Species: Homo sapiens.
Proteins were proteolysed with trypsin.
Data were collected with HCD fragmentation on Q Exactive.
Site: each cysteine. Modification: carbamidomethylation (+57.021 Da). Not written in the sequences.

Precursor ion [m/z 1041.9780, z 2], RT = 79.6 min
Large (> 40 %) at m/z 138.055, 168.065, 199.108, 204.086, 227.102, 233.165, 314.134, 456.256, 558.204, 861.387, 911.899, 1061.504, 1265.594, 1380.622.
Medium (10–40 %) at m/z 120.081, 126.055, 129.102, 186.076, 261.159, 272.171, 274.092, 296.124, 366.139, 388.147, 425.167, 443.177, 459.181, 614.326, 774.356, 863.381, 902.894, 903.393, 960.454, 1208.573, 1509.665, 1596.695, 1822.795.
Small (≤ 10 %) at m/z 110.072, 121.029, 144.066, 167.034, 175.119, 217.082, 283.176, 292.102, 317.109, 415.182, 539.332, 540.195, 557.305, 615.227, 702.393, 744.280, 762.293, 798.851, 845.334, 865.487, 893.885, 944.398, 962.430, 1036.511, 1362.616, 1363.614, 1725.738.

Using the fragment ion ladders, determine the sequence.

Precursor m/z = 1041.9780, charge = 2+, neutral mass = 2081.941 Da.

y-ion series, C-terminus onward, starting at 19.018 (water plus a proton):
y1 175.119: +156.101 = R
y2 272.171: +97.052 = P
y4 456.256: +184.085 = possibly P + S (order not shown)
y5 557.305: +101.049 = T
y6 614.326: +57.021 = G
y7 774.356: +160.030 = C(+57.02)
y8 861.387: +87.031 = S
y9 960.454: +99.067 = V
y10 1061.504: +101.050 = T
y11 1208.573: +147.069 = F
y12 1265.594: +57.021 = G
y13 1380.622: +115.028 = maybe D
y14 1509.665: +129.043 = E
y15 1596.695: +87.030 = S
y16 1725.738: +129.043 = E
y17 1822.795: +97.057 = P
How far from the last y ion to MH+? 260.15 = possibly F + L/I (order not shown)

Partial sequence: <gap 260.15>PESE<gap 115.028>GFTVSCGT<gap 184.085>PR.

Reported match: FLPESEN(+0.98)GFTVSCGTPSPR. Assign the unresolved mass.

FL accounts for the 260.15 gap (calc. 260.152).
N(+0.98) accounts for the 115.028 gap (calc. 115.027).
PS accounts for the 184.085 gap (calc. 184.085).
Calculated mass 2081.936 Da; observed 2081.941 Da.

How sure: 99%
Identified fragments: 175.119 is y1 +R, 272.171 is y2 +P, 456.256 is y4 +PS, 557.305 is y5 +T, 614.326 is y6 +G, 774.356 is y7 +C, 861.387 is y8 +S, 960.454 is y9 +V, 1061.504 is y10 +T, 1208.573 is y11 +F, 1265.594 is y12 +G, 1380.622 is y13 +N(+0.98), 1509.665 is y14 +E, 1596.695 is y15 +S, 798.851 is y15(2+), 1725.738 is y16 +E, 863.381 is y16(2+), 1822.795 is y17 +P, 911.899 is y17(2+), 261.159 is b2 +FL, 1362.616 is y13-H2O, 902.894 is y17-H2O(2+), 903.393 is y17-NH3(2+), 233.165 is a2, 199.108 is internal TP, 217.082 is internal ES, 227.102 is internal PE, 296.124 is internal PES-H2O, 314.134 is internal PES, 443.177 is internal PESE, 558.204 is internal PESEN(+0.98), 615.227 is internal PESEN(+0.98)G, 120.081 is imm(F), 1363.614 is y13-H2O M+1